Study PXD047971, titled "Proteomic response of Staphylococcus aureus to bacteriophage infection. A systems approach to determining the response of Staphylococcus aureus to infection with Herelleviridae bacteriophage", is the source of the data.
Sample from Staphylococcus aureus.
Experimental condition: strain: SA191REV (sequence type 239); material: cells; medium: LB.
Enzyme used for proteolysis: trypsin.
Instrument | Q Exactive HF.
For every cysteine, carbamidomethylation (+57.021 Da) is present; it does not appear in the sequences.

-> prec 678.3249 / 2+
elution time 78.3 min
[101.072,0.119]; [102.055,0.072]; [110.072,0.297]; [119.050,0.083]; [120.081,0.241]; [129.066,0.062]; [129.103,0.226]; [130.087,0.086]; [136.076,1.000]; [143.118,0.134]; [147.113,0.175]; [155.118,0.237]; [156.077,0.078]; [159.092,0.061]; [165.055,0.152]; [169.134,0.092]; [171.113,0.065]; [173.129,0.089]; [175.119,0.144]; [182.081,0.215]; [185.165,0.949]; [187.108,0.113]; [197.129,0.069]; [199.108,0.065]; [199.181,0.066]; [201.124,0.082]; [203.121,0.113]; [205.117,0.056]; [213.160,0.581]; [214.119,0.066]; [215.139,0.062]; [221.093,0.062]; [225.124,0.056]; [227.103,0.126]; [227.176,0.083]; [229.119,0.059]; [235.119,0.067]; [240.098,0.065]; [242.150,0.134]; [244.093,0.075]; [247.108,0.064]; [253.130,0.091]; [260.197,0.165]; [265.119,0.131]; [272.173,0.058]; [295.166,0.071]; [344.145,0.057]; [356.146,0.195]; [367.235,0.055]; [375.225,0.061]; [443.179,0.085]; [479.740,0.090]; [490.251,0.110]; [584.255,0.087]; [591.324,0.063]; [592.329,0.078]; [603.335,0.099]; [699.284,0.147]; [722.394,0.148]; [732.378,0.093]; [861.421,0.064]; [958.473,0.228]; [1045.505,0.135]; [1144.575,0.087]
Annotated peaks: 182.081: y1 +Y; 295.166: y2 +L; 242.150: b2 +LQ; 225.124: b2-NH3; 101.072: immonium Q; 102.055: immonium E; 136.076: immonium Y
Top hit: LQQDVEQYGLY (confidence 55%)
Precursor neutral mass: 1354.635 Da